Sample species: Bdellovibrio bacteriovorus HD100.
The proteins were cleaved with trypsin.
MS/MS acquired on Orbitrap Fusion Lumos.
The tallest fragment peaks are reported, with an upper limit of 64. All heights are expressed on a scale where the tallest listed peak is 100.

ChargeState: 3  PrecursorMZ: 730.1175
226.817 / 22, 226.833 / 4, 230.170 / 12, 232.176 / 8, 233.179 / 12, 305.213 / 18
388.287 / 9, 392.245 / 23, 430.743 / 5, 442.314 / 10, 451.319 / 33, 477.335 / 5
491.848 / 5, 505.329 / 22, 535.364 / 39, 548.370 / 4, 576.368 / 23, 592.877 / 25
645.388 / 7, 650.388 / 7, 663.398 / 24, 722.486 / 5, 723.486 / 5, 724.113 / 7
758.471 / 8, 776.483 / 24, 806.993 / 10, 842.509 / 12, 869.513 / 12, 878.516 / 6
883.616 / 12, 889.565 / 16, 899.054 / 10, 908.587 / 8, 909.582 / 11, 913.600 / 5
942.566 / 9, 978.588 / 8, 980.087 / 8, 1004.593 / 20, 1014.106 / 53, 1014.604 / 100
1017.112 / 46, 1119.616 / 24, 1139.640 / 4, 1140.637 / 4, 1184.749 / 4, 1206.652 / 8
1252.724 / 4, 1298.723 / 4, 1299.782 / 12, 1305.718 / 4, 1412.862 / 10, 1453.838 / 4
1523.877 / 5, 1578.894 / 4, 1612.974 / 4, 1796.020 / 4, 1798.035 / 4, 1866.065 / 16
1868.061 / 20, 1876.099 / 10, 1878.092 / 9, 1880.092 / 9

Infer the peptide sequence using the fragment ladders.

The 3+ precursor ion, m/z 730.1175, has neutral mass 2187.331 Da.

For the y series, read from the C-terminus and start from water plus a proton (19.018):
y1 451.319: +432.301 = K(+304.21)
y2 883.616: +432.297 = K(+304.21)
y? 1184.749: +301.133 = a stretch of undetermined residues
y? 1299.782: +115.033 = D
y? 1412.862: +113.080 = L/I
y? 1612.974: +200.112 = a gap, perhaps L/I + S, or T + V
From the end of the y ladder to the whole peptide (MH+): 575.36 = a stretch of undetermined residues

b series, reading in from the N-terminus, initial value a proton (1.007):
b1 392.245: +391.238 = S with the terminal +304.21
b2 505.329: +113.084 = L/I
b3 576.368: +71.039 = A
b4 663.398: +87.030 = S
b5 776.483: +113.085 = L/I
b6 889.565: +113.082 = L/I
b7 1004.593: +115.028 = D
b8 1119.616: +115.023 = D
b9 1206.652: +87.036 = S
b10 1305.718: +99.066 = V
MH+ - H2O - last b ion: 864.61 = perhaps K(+304.21) + K(+304.21)

The spectrum is assigned to [TMTpro]-SIASLIDDSVK[TMTpro]K[TMTpro], calculated mass 2187.330 Da. The mass differences alone cannot distinguish L from I.

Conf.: near certain
Matched peaks: 451.319 -> y(1); 883.616 -> y(2); 442.314 -> y(2)(2+); 491.848 -> y(3)(2+); 535.364 -> y(4)(2+); 1184.749 -> y(5); 592.877 -> y(5)(2+); 1299.782 -> y(6); 650.388 -> y(6)(2+); 1412.862 -> y(7); 1612.974 -> y(9); 806.993 -> y(9)(2+); 842.509 -> y(10)(2+); 899.054 -> y(11)(2+); 392.245 -> b(1); 505.329 -> b(2); 576.368 -> b(3); 663.398 -> b(4); 776.483 -> b(5); 889.565 -> b(6); 1004.593 -> b(7); 1119.616 -> b(8); 1206.652 -> b(9); 1305.718 -> b(10); 869.513 -> b(11)(2+); 645.388 -> b(4)-18; 758.471 -> b(5)-18; 477.335 -> a(2); 548.370 -> a(3); 724.113 -> prec-18(3+); 305.213 -> intact tag